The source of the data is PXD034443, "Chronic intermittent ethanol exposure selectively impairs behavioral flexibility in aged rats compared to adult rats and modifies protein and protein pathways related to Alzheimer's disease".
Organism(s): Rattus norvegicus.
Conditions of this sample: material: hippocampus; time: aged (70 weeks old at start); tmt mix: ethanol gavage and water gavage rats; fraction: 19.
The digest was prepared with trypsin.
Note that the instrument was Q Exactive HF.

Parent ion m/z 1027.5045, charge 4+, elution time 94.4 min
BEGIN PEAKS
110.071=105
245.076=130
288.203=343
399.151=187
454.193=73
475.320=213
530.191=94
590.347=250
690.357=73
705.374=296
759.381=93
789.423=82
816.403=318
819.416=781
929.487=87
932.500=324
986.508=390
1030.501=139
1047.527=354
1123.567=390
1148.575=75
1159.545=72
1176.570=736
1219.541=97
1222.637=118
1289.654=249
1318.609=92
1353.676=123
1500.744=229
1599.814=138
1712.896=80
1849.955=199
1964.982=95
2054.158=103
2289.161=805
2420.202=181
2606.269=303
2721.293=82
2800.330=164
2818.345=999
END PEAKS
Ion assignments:
imm. H	110.07
internal DE	245.08
y2	288.20
internal PDGE	399.15
b2	475.32
internal PDGEM	530.19
b3	590.35
internal PQVDHL	690.36
b4	705.37
y6	759.38
y7	816.40
b5	819.42
y8	929.49
b6	932.50
y9	986.51
b7-NH3	1030.50
b7	1047.53
y10	1123.57
a8	1148.58
b8-NH3	1159.55
b8	1176.57
y11	1222.64
b9	1289.65
y12	1353.68
y13	1500.74
y14	1599.81
y15	1712.90
y16	1849.96
y17	1964.98
y20	2289.16
y21	2420.20
y23	2606.27
y24	2721.29
y25-H2O	2800.33
y25	2818.35
First choice: [+304.2071]-GIDDNLDEIPDGEMPQVDHLVFMVHGIGPVC[+57.0215]DLR - confident
Modified residues: a TMTpro tag on the N-terminus and carbamidomethylation on C31
Molecular formula: C172[13C]7H281N45[15N]2O57S3
Theoretical neutral mass: 4105.9872 Da
Share of listed intensity explained: 95%
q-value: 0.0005
Protein's organism: Rattus norvegicus
Neutral mass: 4105.989 Da
Order not fixed by the main ion series: G1-I2, G12-E13, P15-V17, P29-D32, L33-R34